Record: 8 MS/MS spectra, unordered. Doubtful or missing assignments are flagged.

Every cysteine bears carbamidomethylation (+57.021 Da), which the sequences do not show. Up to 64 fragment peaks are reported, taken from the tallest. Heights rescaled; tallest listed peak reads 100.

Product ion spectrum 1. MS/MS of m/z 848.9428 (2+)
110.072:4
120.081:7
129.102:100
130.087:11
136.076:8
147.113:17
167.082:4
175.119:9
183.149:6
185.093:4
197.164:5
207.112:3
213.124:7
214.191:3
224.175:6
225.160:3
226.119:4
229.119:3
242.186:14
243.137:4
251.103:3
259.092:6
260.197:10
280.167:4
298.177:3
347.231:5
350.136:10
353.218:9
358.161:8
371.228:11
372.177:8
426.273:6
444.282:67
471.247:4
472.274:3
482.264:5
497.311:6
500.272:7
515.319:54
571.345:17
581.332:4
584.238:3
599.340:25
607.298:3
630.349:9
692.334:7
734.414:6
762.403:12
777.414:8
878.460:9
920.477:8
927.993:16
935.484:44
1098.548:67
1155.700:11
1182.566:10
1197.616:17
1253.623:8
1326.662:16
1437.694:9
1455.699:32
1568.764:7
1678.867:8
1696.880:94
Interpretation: KLEEVYGTFDAPSLK
Match confidence: 99%
PTMs: none | Precursor error: -0.5 ppm | Bond coverage: 13 of 14 | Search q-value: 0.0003
Interpreted peaks:
110.072:4 [unknown]
120.081:7 [imm(F)]
129.102:100 [y1-H2O+]
130.087:11 [y1-NH3+]
136.076:8 [imm(Y)]
147.113:17 [y1+]
167.082:4 [int PS-H2O]
175.119:9 [unknown]
183.149:6 [unknown]
185.093:4 [int PS]
197.164:5 [unknown]
207.112:3 [unknown]
213.124:7 [unknown]
214.191:3 [a2+]
224.175:6 [b2-H2O+]
225.160:3 [b2-NH3+]
226.119:4 [unknown]
229.119:3 [int EV]
242.186:14 [b2+]
243.137:4 [unknown]
251.103:3 [unknown]
259.092:6 [int EE]
260.197:10 [y2+]
280.167:4 [int PSL-H2O]
298.177:3 [int PSL]
347.231:5 [y3+]
350.136:10 [unknown]
353.218:9 [b3-H2O+]
358.161:8 [int EEV]
371.228:11 [b3+]
372.177:8 [int LEE]
426.273:6 [y4-H2O+]
444.282:67 [y4+]
471.247:4 [int LEEV]
472.274:3 [a4+]
482.264:5 [b4-H2O+]
497.311:6 [y5-H2O+]
500.272:7 [b4+]
515.319:54 [y5+]
571.345:17 [a5+]
581.332:4 [b5-H2O+]
584.238:3 [unknown]
599.340:25 [b5+]
607.298:3 [unknown]
630.349:9 [y6+]
692.334:7 [unknown]
734.414:6 [a6+]
762.403:12 [b6+]
777.414:8 [y7+]
878.460:9 [y8+]
920.477:8 [b8+]
927.993:16 [unknown]
935.484:44 [y9+]
1098.548:67 [y10+]
1155.700:11 [unknown]
1182.566:10 [b10+]
1197.616:17 [y11+]
1253.623:8 [unknown]
1326.662:16 [y12+]
1437.694:9 [b13+]
1455.699:32 [y13+]
1568.764:7 [unknown]
1678.867:8 [unknown]
1696.880:94 [prec+]

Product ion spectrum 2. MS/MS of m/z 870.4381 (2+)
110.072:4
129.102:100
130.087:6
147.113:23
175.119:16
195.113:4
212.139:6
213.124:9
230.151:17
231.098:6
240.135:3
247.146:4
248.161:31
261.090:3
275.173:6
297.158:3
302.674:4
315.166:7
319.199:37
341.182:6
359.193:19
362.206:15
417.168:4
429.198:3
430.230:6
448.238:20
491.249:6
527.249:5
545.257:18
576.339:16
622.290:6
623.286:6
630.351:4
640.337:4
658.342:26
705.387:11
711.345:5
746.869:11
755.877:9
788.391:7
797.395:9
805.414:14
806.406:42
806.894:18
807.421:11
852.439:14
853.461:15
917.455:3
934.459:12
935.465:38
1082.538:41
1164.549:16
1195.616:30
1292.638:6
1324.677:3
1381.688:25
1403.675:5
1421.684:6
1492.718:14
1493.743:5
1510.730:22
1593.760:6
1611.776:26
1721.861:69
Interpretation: KTEGELFETEKEATK
Match confidence: 99%
PTMs: none | Precursor error: -0.5 ppm | Bond coverage: 14 of 14 | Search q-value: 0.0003
Interpreted peaks:
110.072:4 [unknown]
129.102:100 [y1-H2O+]
130.087:6 [y1-NH3+]
147.113:23 [y1+]
175.119:16 [unknown]
195.113:4 [unknown]
212.139:6 [b2-H2O+]
213.124:9 [b2-NH3+]
230.151:17 [b2+]
231.098:6 [int TE]
240.135:3 [unknown]
247.146:4 [unknown]
248.161:31 [y2+]
261.090:3 [unknown]
275.173:6 [unknown]
297.158:3 [unknown]
302.674:4 [unknown]
315.166:7 [unknown]
319.199:37 [y3+]
341.182:6 [b3-H2O+]
359.193:19 [b3+]
362.206:15 [unknown]
417.168:4 [unknown]
429.198:3 [int EGEL]
430.230:6 [y4-H2O+]
448.238:20 [y4+]
491.249:6 [int LFET]
527.249:5 [b5-H2O+]
545.257:18 [b5+]
576.339:16 [y5+]
622.290:6 [unknown]
623.286:6 [unknown]
630.351:4 [a6+]
640.337:4 [b6-H2O+]
658.342:26 [b6+]
705.387:11 [y6+]
711.345:5 [b12++]
746.869:11 [b13++]
755.877:9 [y13++]
788.391:7 [b7-NH3+]
797.395:9 [b14++]
805.414:14 [b7+]
806.406:42 [unknown]
806.894:18 [unknown]
807.421:11 [unknown]
852.439:14 [unknown]
853.461:15 [unknown]
917.455:3 [y8-H2O+]
934.459:12 [b8+]
935.465:38 [y8+]
1082.538:41 [y9+]
1164.549:16 [b10+]
1195.616:30 [y10+]
1292.638:6 [b11+]
1324.677:3 [y11+]
1381.688:25 [y12+]
1403.675:5 [b12-H2O+]
1421.684:6 [b12+]
1492.718:14 [b13+]
1493.743:5 [unknown]
1510.730:22 [y13+]
1593.760:6 [b14+]
1611.776:26 [y14+]
1721.861:69 [unknown]

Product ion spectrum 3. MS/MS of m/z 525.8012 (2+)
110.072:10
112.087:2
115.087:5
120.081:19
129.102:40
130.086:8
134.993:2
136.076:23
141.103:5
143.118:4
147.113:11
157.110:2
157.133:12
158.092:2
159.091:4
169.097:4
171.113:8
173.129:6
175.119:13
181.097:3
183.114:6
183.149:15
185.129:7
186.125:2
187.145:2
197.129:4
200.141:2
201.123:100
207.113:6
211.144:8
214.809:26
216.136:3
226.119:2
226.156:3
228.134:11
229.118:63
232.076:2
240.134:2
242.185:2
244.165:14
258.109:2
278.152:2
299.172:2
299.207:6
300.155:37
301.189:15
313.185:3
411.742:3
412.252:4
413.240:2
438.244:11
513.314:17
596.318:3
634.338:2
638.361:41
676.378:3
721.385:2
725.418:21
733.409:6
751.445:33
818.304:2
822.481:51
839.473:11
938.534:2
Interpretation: DLALLSHGPK
Match confidence: 99%
PTMs: none | Precursor error: +0.9 ppm | Bond coverage: 7 of 9 | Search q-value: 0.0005
Interpreted peaks:
110.072:10 [imm(H)]
112.087:2 [unknown]
115.087:5 [unknown]
120.081:19 [unknown]
129.102:40 [y1-H2O+]
130.086:8 [y1-NH3+]
134.993:2 [unknown]
136.076:23 [unknown]
141.103:5 [unknown]
143.118:4 [unknown]
147.113:11 [y1+]
157.110:2 [unknown]
157.133:12 [int LA-CO]
158.092:2 [unknown]
159.091:4 [unknown]
169.097:4 [unknown]
171.113:8 [unknown]
173.129:6 [unknown]
175.119:13 [unknown]
181.097:3 [unknown]
183.114:6 [unknown]
183.149:15 [unknown]
185.129:7 [int LA]
186.125:2 [unknown]
187.145:2 [unknown]
197.129:4 [unknown]
200.141:2 [unknown]
201.123:100 [a2+]
207.113:6 [unknown]
211.144:8 [unknown]
214.809:26 [unknown]
216.136:3 [unknown]
226.119:2 [unknown]
226.156:3 [y2-H2O+]
228.134:11 [unknown]
229.118:63 [b2+]
232.076:2 [unknown]
240.134:2 [unknown]
242.185:2 [unknown]
244.165:14 [y2+]
258.109:2 [unknown]
278.152:2 [unknown]
299.172:2 [unknown]
299.207:6 [unknown]
300.155:37 [b3+]
301.189:15 [y3+]
313.185:3 [unknown]
411.742:3 [y8++]
412.252:4 [unknown]
413.240:2 [b4+]
438.244:11 [y4+]
513.314:17 [unknown]
596.318:3 [unknown]
634.338:2 [unknown]
638.361:41 [y6+]
676.378:3 [unknown]
721.385:2 [unknown]
725.418:21 [unknown]
733.409:6 [unknown]
751.445:33 [y7+]
818.304:2 [unknown]
822.481:51 [y8+]
839.473:11 [unknown]
938.534:2 [unknown]

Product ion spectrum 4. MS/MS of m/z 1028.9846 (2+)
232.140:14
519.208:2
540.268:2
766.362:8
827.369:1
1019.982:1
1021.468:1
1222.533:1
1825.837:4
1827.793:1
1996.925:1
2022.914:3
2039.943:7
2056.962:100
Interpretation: VGFVFREHGNSPGYYDGR
Match confidence: 60%
Interpreted peaks:
232.140:14 [y2+]
519.208:2 [unknown]
540.268:2 [unknown]
766.362:8 [unknown]
827.369:1 [y7+]
1019.982:1 [prec-H2O++]
1021.468:1 [unknown]
1222.533:1 [y11+]
1825.837:4 [b16+]
1827.793:1 [unknown]
1996.925:1 [unknown]
2022.914:3 [unknown]
2039.943:7 [unknown]
2056.962:100 [prec+]

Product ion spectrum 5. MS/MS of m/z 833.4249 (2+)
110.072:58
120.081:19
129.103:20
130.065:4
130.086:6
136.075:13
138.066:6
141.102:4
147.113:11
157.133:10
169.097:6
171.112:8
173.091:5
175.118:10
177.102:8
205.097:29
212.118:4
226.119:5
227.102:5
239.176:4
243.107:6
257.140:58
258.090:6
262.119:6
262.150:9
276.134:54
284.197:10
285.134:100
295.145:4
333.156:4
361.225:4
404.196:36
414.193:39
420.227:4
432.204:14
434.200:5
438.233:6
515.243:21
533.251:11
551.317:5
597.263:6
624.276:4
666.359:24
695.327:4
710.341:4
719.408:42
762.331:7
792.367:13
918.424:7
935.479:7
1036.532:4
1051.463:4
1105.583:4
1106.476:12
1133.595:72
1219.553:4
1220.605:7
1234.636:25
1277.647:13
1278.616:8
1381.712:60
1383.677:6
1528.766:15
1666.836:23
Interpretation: HFFTPAAIDYLNTR
Match confidence: 99%
PTMs: none | Precursor error: +2.5 ppm | Bond coverage: 7 of 13 | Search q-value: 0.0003
Interpreted peaks:
110.072:58 [imm(H)]
120.081:19 [imm(F)]
129.103:20 [unknown]
130.065:4 [unknown]
130.086:6 [unknown]
136.075:13 [imm(Y)]
138.066:6 [unknown]
141.102:4 [int PA-CO]
147.113:11 [unknown]
157.133:10 [unknown]
169.097:6 [int PA]
171.112:8 [unknown]
173.091:5 [unknown]
175.118:10 [y1+]
177.102:8 [unknown]
205.097:29 [unknown]
212.118:4 [unknown]
226.119:5 [unknown]
227.102:5 [unknown]
239.176:4 [unknown]
243.107:6 [unknown]
257.140:58 [a2+]
258.090:6 [unknown]
262.119:6 [unknown]
262.150:9 [unknown]
276.134:54 [unknown]
284.197:10 [unknown]
285.134:100 [b2+]
295.145:4 [int FF]
333.156:4 [unknown]
361.225:4 [unknown]
404.196:36 [unknown]
414.193:39 [b3-H2O+]
420.227:4 [unknown]
432.204:14 [b3+]
434.200:5 [unknown]
438.233:6 [unknown]
515.243:21 [b4-H2O+]
533.251:11 [b4+]
551.317:5 [unknown]
597.263:6 [unknown]
624.276:4 [unknown]
666.359:24 [y5+]
695.327:4 [unknown]
710.341:4 [unknown]
719.408:42 [unknown]
762.331:7 [unknown]
792.367:13 [unknown]
918.424:7 [unknown]
935.479:7 [unknown]
1036.532:4 [y9+]
1051.463:4 [unknown]
1105.583:4 [unknown]
1106.476:12 [unknown]
1133.595:72 [y10+]
1219.553:4 [unknown]
1220.605:7 [unknown]
1234.636:25 [y11+]
1277.647:13 [unknown]
1278.616:8 [unknown]
1381.712:60 [y12+]
1383.677:6 [unknown]
1528.766:15 [y13+]
1666.836:23 [unknown]

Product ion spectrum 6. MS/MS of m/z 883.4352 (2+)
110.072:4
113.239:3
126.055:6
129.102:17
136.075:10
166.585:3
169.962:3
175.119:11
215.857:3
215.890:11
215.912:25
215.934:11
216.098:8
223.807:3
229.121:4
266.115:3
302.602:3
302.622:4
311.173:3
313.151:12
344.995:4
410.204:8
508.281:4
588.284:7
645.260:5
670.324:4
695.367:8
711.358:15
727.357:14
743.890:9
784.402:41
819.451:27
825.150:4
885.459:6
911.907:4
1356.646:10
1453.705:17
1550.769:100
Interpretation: SGAPPPASM[Oxidation]GLPVGGGNQR
Match confidence: 90%
PTMs: oxidation on M9 | Precursor error: -1.1 ppm | Bond coverage: 6 of 18 | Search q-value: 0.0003
Interpreted peaks:
110.072:4 [unknown]
113.239:3 [unknown]
126.055:6 [unknown]
129.102:17 [unknown]
136.075:10 [unknown]
166.585:3 [unknown]
169.962:3 [unknown]
175.119:11 [y1+]
215.857:3 [unknown]
215.890:11 [unknown]
215.912:25 [unknown]
215.934:11 [unknown]
216.098:8 [b3+]
223.807:3 [unknown]
229.121:4 [unknown]
266.115:3 [unknown]
302.602:3 [unknown]
302.622:4 [unknown]
311.173:3 [int PVGG]
313.151:12 [b4+]
344.995:4 [unknown]
410.204:8 [b5+]
508.281:4 [unknown]
588.284:7 [y6+]
645.260:5 [unknown]
670.324:4 [y7-NH3+]
695.367:8 [y15-CH4SO++]
711.358:15 [unknown]
727.357:14 [y15++]
743.890:9 [unknown]
784.402:41 [y8+]
819.451:27 [unknown]
825.150:4 [unknown]
885.459:6 [unknown]
911.907:4 [unknown]
1356.646:10 [y14+]
1453.705:17 [y15+]
1550.769:100 [y16+]

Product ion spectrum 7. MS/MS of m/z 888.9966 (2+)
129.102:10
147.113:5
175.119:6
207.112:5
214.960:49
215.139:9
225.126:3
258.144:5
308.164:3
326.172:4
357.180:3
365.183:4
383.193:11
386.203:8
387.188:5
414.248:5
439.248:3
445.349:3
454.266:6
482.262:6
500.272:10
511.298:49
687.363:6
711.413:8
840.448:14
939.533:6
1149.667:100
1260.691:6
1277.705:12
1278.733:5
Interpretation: ELTGVQPLVESLPPAAR
Match confidence: 99%
PTMs: none | Precursor error: +0.3 ppm | Bond coverage: 8 of 16 | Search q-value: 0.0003
Interpreted peaks:
129.102:10 [unknown]
147.113:5 [unknown]
175.119:6 [y1+]
207.112:5 [unknown]
214.960:49 [unknown]
215.139:9 [a2+]
225.126:3 [b2-H2O+]
258.144:5 [int TGV]
308.164:3 [unknown]
326.172:4 [b3-H2O+]
357.180:3 [unknown]
365.183:4 [unknown]
383.193:11 [b4-H2O+]
386.203:8 [int TGVQ]
387.188:5 [unknown]
414.248:5 [y4+]
439.248:3 [unknown]
445.349:3 [unknown]
454.266:6 [unknown]
482.262:6 [b5-H2O+]
500.272:10 [b5+]
511.298:49 [y5+]
687.363:6 [unknown]
711.413:8 [y7+]
840.448:14 [y8+]
939.533:6 [y9+]
1149.667:100 [y11+]
1260.691:6 [y12-NH3+]
1277.705:12 [y12+]
1278.733:5 [unknown]

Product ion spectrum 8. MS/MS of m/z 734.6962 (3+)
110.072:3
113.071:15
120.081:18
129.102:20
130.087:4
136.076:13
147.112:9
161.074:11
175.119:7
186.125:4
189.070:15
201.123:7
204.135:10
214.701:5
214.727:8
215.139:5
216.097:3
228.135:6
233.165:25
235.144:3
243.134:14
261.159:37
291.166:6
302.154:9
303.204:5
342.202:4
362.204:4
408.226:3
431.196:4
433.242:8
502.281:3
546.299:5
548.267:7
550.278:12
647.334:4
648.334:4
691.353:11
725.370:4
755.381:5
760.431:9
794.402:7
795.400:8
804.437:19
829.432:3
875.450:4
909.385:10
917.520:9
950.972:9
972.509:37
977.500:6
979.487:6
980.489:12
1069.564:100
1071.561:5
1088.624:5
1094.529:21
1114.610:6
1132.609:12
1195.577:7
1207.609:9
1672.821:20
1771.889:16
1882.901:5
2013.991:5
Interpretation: GMLEVYNSLSEEGKKEFNK
Match confidence: 99%
PTMs: none | Precursor error: -0.3 ppm | Bond coverage: 10 of 18 | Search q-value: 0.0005
Interpreted peaks:
110.072:3 [unknown]
113.071:15 [unknown]
120.081:18 [imm(F)]
129.102:20 [y1-H2O+]
130.087:4 [y1-NH3+]
136.076:13 [imm(Y)]
147.112:9 [y1+]
161.074:11 [a2+]
175.119:7 [unknown]
186.125:4 [unknown]
189.070:15 [b2+]
201.123:7 [unknown]
204.135:10 [unknown]
214.701:5 [unknown]
214.727:8 [unknown]
215.139:5 [unknown]
216.097:3 [unknown]
228.135:6 [unknown]
233.165:25 [unknown]
235.144:3 [unknown]
243.134:14 [unknown]
261.159:37 [y2+]
291.166:6 [unknown]
302.154:9 [b3+]
303.204:5 [unknown]
342.202:4 [int LEV]
362.204:4 [unknown]
408.226:3 [y3+]
431.196:4 [b4+]
433.242:8 [unknown]
502.281:3 [unknown]
546.299:5 [unknown]
548.267:7 [unknown]
550.278:12 [unknown]
647.334:4 [unknown]
648.334:4 [y5-NH3+]
691.353:11 [unknown]
725.370:4 [unknown]
755.381:5 [y13++]
760.431:9 [unknown]
794.402:7 [unknown]
795.400:8 [unknown]
804.437:19 [unknown]
829.432:3 [unknown]
875.450:4 [unknown]
909.385:10 [unknown]
917.520:9 [unknown]
950.972:9 [y16++]
972.509:37 [unknown]
977.500:6 [unknown]
979.487:6 [unknown]
980.489:12 [unknown]
1069.564:100 [unknown]
1071.561:5 [unknown]
1088.624:5 [unknown]
1094.529:21 [b10+]
1114.610:6 [unknown]
1132.609:12 [unknown]
1195.577:7 [y10+]
1207.609:9 [unknown]
1672.821:20 [y14+]
1771.889:16 [y15+]
1882.901:5 [y16-H2O+]
2013.991:5 [y17+]

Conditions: The sample was sourced from Brachypodium distachyon. Digestion protease: trypsin. Which instrument? Q Exactive HF. Multiply charged fragments may be listed at their singly charged m/z, since the data were charge-deconvoluted.